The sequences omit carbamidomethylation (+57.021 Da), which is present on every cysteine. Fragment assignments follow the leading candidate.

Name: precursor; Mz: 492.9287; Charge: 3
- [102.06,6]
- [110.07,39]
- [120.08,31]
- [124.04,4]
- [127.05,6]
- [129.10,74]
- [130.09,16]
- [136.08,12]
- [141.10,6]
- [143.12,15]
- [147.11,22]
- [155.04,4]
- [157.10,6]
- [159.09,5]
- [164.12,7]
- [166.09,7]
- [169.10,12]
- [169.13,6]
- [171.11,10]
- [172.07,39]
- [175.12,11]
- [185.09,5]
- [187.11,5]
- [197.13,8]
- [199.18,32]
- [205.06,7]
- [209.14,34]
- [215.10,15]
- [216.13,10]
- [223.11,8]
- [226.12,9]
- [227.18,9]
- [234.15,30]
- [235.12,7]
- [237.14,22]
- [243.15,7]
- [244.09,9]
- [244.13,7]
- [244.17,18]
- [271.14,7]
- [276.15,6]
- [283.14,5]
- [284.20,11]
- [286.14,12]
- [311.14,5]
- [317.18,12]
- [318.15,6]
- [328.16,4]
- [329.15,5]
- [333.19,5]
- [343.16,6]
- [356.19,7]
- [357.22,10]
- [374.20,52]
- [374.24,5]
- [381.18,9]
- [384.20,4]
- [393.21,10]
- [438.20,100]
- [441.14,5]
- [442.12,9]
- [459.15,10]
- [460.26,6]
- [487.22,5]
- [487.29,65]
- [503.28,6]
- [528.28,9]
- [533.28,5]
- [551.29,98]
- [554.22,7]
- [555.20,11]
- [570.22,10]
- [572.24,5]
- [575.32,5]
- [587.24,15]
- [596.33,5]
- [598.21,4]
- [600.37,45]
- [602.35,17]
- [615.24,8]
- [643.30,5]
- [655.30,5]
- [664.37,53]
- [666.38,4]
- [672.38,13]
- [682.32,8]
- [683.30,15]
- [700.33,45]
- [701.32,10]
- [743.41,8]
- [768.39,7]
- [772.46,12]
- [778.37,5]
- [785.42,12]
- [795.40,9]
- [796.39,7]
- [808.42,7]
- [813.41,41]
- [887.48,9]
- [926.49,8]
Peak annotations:
- y1-H2O, 129.10
- y1-NH3, 130.09
- y1, 147.11
- y2-H2O, 216.13
- y2, 234.15
- y5^2, 276.15
- internal-GII, 284.20
- internal-DGI, 286.14
- y3-CH4SO, 317.18
- internal-LGM[+15.9949], 318.15
- b3, 357.22
- y4-CH4SO, 374.20
- y3, 381.18
- y4, 438.20
- y5-CH4SO, 487.29
- b5, 528.28
- y5-H2O, 533.28
- y5, 551.29
- y6-CH4SO, 600.37
- b6, 643.30
- y6, 664.37
- b7-H2O, 682.32
- b7-NH3, 683.30
- b7, 700.33
- a8, 785.42
- b8-H2O, 795.40
- b8-NH3, 796.39
- b8, 813.41
- b9, 926.49
Suggested sequence: IKDGNDGIILGM[+15.9949]SK
Posterior probability: 0.99
Mods: oxidation on M12; Chemical formula: C62H109N17O22S; Monoisotopic mass: 1475.7654 Da; From protein: NADP-dependent oxidoreductase domain-containing protein (FUG_LOCUS35082, A0A2H3FKB5); Organism: Gibberella zeae; Observed mass: 1475.764 Da; Order not fixed by the main ion series: I1-D3, G4-N5

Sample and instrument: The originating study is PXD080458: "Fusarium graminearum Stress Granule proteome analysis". Sample source (organism): Fusarium graminearum. Sample conditions: extract: stress granule-enriched fraction. Proteolytic enzyme: trypsin. Data were collected on Q Exactive.